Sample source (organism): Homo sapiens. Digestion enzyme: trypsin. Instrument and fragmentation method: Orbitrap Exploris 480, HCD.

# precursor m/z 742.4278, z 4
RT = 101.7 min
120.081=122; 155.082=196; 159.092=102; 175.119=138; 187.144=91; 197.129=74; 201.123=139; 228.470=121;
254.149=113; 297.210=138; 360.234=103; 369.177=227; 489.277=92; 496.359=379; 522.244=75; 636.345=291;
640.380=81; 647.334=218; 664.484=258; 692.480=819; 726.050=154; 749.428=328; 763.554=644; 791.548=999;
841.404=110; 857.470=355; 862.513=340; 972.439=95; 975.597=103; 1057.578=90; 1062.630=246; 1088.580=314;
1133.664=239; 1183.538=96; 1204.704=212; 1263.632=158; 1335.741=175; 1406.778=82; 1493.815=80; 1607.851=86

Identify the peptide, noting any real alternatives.
RLLIPVVPGVDSLNSAMAASILLFEGKR
Certainty: 0.99

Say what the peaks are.
120.081 is F immonium, 155.082 is int PG, 175.119 is y1, 197.129 is int PV, 201.123 is int SL, 254.149 is int VPG, 297.210 is b5 2+, 360.234 is y3, 369.177 is int PGVD, 489.277 is y4, 496.359 is b4, 636.345 is y5, 664.484 is a6, 692.480 is b6, 726.050 is y21 3+, 749.428 is y6, 763.554 is a7, 791.548 is b7, 862.513 is y7, 975.597 is y8, 1062.630 is y9, 1088.580 is y21 2+, 1133.664 is y10, 1204.704 is y11, 1335.741 is y12, 1406.778 is y13, 1493.815 is y14, 1607.851 is y15

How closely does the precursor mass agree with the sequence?
theoretical_mz=742.4269; error=+1.1 ppm.